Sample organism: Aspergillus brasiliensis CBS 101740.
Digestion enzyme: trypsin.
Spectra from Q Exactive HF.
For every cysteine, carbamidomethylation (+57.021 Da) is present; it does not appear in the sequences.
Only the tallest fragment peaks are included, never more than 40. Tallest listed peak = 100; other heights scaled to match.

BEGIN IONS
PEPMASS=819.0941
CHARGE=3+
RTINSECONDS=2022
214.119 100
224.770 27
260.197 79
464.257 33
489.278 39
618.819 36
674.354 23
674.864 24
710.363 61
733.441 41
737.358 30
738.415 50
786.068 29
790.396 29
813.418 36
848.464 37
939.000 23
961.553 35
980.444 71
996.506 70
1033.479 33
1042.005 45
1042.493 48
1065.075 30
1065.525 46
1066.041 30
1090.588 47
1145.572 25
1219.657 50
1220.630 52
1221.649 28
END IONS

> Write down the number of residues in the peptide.
Its length is 23 residues.

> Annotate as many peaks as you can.
260.20 y2+ +LK
733.44 y7+
848.46 y8+ +D
961.55 y9+ +L
1090.59 y10+ +E
1219.66 y11+ +E
738.42 y13++ +KK
939.00 y18++
996.51 y19++ +D
710.36 y20+++ +H
786.07 y22+++ +NL
214.12 b2+ +VN
464.26 b4+ +LH
737.36 b7+ +DAS
980.44 b10+ +GAD
618.82 b12++ +KK
1042.01 b20++
1033.48 b20-NH3++
813.42 parent-NH3+++

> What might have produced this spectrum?
- VNLHDASGADKKEELDTSTAILK 0.99